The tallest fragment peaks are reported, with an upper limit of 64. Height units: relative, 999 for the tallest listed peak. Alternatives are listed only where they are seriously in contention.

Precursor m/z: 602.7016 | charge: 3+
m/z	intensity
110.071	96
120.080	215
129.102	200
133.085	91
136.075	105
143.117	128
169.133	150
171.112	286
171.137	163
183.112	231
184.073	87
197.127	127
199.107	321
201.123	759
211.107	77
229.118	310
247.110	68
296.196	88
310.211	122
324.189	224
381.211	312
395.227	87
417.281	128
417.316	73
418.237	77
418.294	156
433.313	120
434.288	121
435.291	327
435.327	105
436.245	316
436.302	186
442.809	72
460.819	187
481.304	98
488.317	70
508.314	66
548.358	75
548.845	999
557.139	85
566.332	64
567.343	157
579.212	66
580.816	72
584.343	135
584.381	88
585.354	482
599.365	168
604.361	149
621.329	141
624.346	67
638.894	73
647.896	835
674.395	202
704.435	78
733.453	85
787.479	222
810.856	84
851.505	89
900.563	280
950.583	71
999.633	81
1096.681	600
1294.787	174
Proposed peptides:
- EVIGIPTPVLIWNKVK (confidence 99%)
PTMs: none
Elemental formula: C87H144N20O21
Matched intensity: 58%
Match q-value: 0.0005
Organism: Homo sapiens
Peak assignments:
y_1-18	129.102
internal-IG-28	143.117
internal-PV-28	169.133
internal-IG	171.112
internal-PV	197.127
internal-PT	199.107
a_2	201.123
b_2-18	211.107
b_2	229.118
internal-PVL	310.211
b_3-18	324.189
b_4-18	381.211
internal-PTPV	395.227
y_4	488.317
internal-PTPVL	508.314
y_9^2+	548.845
y_10^2+	599.365
y_11-18^2+	638.894
y_11^2+	647.896
y_5	674.395
y_12^2+	704.435
y_6	787.479
y_7	900.563
y_8	999.633
y_9	1096.681
y_11	1294.787

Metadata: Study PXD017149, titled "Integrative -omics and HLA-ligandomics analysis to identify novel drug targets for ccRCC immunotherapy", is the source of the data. The origin of the sample is Homo sapiens. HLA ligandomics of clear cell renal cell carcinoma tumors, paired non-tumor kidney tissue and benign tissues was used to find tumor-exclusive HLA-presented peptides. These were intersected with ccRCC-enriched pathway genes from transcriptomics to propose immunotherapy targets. No protease was added before measurement. MS/MS on LTQ Orbitrap, fragmentation by HCD.